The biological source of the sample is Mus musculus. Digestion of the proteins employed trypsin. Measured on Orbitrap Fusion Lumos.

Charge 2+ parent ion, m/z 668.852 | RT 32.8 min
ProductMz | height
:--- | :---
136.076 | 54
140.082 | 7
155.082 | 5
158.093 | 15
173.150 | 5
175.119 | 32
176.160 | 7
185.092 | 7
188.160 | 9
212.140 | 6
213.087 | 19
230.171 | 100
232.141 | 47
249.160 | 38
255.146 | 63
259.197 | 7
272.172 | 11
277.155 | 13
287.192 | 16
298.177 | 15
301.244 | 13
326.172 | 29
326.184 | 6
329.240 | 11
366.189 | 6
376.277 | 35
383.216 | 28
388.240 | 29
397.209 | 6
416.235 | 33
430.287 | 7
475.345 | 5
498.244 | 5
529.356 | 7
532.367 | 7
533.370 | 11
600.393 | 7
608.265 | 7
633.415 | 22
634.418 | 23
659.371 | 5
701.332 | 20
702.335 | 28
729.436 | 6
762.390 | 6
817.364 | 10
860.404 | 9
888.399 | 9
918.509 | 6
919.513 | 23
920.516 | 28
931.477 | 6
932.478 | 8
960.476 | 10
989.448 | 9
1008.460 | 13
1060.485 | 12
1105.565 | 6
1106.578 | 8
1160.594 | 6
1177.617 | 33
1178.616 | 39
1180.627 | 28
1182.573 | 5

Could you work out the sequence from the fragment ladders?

For the precursor at m/z 668.852 in charge state 2+, the neutral mass is 1335.689 Da.

Take water plus a proton (19.018) as the start and read the y series from the C-terminus:
y1 175.119: +156.101 = R
y2 232.141: +57.022 = G
y? 608.265: +376.124 = a gap of unknown composition
y? 1008.460: +400.195 = a gap of unknown composition
From the final y ion to the full peptide (MH+): 328.24 = V with the terminal +229.16

b fragments, read from the N-terminus, starting with one proton (1.007):
b1 329.240: +328.233 = V with the terminal +229.16
b2 430.287: +101.047 = T
b3 529.356: +99.069 = V
b4 600.393: +71.037 = A
b5 729.436: +129.043 = E
b? 1105.565: +376.129 = a gap of unknown composition
Taking water and the last b ion from MH+ leaves 213.12 = a gap that fits G + R, or N + V (order open)

Reading, N- to C-terminus: (tmt)-VTVAE{376.129}GR (unresolved stretches are given as masses).

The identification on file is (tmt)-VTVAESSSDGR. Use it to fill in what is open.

376.129 = SSSD (calculated 376.123)
Whole peptide: calculated 1335.683 Da, measured 1335.689.

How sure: 99%
Interpreted peaks:
- 158.093: y1-NH3
- 175.119: y1
- 230.171: cleaved tag
- 232.141: y2
- 301.244: a1
- 329.240: b1
- 430.287: b2
- 529.356: b3
- 600.393: b4
- 608.265: y6
- 729.436: b5
- 1008.460: y10
- 1105.565: b9
- 1106.578: b9 M+1